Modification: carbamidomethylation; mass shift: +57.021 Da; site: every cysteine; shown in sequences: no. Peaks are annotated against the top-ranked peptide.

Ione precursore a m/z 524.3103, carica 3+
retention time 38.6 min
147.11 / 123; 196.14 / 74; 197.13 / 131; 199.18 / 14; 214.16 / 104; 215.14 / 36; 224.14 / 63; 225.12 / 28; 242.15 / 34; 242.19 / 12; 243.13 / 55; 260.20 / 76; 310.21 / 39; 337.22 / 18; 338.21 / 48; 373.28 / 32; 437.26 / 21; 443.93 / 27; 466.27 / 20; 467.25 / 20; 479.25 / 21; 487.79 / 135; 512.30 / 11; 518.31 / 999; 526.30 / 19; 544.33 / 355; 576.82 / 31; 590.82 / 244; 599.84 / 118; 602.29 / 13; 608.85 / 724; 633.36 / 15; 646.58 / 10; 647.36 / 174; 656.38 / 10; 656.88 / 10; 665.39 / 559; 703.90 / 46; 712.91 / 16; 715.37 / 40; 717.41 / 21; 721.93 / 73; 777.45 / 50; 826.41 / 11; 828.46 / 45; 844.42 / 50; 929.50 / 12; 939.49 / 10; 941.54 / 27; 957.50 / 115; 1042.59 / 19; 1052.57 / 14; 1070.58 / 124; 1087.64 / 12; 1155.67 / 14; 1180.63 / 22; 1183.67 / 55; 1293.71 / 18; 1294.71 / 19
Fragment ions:
- 147.11: y1
- 260.20: y2
- 373.28: y3
- 717.41: y6
- 437.26: y7++
- 487.79: y8++
- 1087.64: y9
- 544.33: y9++
- 608.85: y10++
- 665.39: y11++
- 443.93: y11+++
- 721.93: y12++
- 242.15: b2
- 712.91: b12++
- 242.19: y2-H2O
- 599.84: y10-H2O++
- 656.38: y11-H2O++
- 656.88: y11-NH3++
- 224.14: b2-H2O
- 225.12: b2-NH3
- 337.22: b3-H2O
- 338.21: b3-NH3
- 466.27: b4-H2O
- 467.25: b4-NH3
- 1052.57: b9-NH3
- 526.30: b9-H2O++
- 1180.63: b10-H2O
- 590.82: b10-H2O++
- 1293.71: b11-H2O
- 1294.71: b11-NH3
- 647.36: b11-H2O++
- 703.90: b12-H2O++
- 214.16: a2
- 518.31: prec-H2O+++
- 197.13: internal-LT-H2O
- 215.14: internal-LT
- 243.13: internal-IE
Putative IDs:
  QLIELTRTNELLK, 0.99
Calculated monoisotopic mass: 1569.9090 Da
Bond coverage: 10 of 12
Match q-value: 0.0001
Protein: Hyaluronan mediated motility receptor (HMMR, O75330)
Neutral mass: 1569.909 Da
Residues whose order the peaks leave open: T8-E10

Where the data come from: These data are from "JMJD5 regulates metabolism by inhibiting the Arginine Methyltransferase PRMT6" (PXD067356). Species listed for the study: Homo sapiens and Mus musculus. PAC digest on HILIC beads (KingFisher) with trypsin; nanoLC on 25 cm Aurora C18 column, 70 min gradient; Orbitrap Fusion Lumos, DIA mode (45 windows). Sample conditions: genotype: JMJD5 wild type. Proteolytic enzyme: trypsin. These are HCD spectra acquired on Orbitrap Fusion Lumos.